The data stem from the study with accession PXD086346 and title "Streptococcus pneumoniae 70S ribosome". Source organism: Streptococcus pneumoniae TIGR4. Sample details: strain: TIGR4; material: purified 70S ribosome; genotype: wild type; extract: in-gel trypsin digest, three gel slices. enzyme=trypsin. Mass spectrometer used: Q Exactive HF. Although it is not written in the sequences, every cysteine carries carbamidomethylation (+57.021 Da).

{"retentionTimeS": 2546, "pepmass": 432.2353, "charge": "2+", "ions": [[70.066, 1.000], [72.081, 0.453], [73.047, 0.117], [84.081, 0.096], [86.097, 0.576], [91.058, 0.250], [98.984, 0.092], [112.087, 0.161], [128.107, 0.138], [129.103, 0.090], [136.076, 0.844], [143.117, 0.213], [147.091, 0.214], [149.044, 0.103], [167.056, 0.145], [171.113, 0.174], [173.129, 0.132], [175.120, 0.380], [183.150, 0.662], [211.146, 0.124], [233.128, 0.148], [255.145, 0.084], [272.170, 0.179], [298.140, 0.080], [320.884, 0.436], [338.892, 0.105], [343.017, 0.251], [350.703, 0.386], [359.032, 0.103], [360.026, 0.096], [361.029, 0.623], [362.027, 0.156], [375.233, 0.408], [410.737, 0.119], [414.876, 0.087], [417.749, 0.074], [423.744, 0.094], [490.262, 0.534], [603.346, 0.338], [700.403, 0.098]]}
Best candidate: YPIDSIR 99%
Modifications: none; Calculated mass: 862.4549 Da; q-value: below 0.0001; Protein: Competence-induced protein Ccs4 (ccs4, A0A0H2UN59); Position in protein: 262-268; Species: Streptococcus pneumoniae; Precursor neutral mass: 862.456 Da; Order taken from the database: S5-I6
Assigned peaks: 70.066 = immonium P, 86.097 = immonium L/I, 112.087 = immonium R-NH3, 136.076 = immonium Y, 175.120 = y1, 183.150 = internal PI-CO, 211.146 = internal PI, 233.128 = a2, 350.703 = y6++, 375.233 = y3, 490.262 = y4, 603.346 = y5, 700.403 = y6